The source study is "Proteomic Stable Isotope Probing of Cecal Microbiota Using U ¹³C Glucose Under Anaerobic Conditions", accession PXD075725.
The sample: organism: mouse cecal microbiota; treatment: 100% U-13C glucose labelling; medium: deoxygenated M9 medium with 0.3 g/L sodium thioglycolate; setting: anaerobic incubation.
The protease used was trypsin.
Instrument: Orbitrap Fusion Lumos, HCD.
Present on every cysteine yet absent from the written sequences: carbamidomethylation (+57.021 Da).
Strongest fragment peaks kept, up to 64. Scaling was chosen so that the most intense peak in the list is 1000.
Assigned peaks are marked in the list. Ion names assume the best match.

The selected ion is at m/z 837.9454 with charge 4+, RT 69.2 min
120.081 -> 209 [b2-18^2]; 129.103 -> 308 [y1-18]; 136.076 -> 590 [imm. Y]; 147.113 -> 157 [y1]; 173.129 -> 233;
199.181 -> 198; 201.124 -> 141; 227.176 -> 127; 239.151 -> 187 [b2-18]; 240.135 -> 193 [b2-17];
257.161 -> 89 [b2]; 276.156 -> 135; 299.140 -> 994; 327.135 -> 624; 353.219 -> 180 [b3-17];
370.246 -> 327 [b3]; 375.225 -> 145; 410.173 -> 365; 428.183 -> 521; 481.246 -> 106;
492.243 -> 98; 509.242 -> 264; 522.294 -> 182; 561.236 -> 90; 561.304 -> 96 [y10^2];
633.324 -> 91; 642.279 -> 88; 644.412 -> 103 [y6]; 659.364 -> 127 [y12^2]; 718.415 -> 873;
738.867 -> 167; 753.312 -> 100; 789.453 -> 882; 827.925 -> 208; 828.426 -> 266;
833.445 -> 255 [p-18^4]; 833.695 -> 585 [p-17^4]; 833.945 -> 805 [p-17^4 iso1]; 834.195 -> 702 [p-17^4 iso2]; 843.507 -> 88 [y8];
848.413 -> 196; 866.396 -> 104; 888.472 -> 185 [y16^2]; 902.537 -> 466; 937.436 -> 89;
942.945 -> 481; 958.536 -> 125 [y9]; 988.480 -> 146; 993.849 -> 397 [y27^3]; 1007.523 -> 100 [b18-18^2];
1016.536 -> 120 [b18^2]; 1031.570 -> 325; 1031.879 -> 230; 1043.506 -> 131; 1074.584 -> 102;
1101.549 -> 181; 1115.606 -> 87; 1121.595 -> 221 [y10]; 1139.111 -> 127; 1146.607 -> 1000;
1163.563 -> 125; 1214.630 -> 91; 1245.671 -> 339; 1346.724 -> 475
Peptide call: QKLPSDFSAVWSVKPVDFPVYDAQGNVVKK (highly likely)
PTMs: none | Formula: C156H238N38O44 | Theoretical neutral mass: 3347.7554 Da | Mass error: -0.9 ppm | Share of listed intensity explained: 35% | Bonds covered: 9 of 29 | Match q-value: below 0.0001 | Order not shown by the fragments: Q1-K2, P4-K14, P15-F18, P19-V20, A23-Q24, G25-K29
Further peaks fit a co-eluting peptide: YYTVDELAPVFVEK (2+, m/z 836.93): 276.156 y2; 327.135 b2; 375.225 y3; 428.183 b3; 522.294 y4; 642.279 b5; 718.415 y6; 789.453 y7; 902.537 y8; 1146.607 y10; 1245.671 y11; 1346.724 y12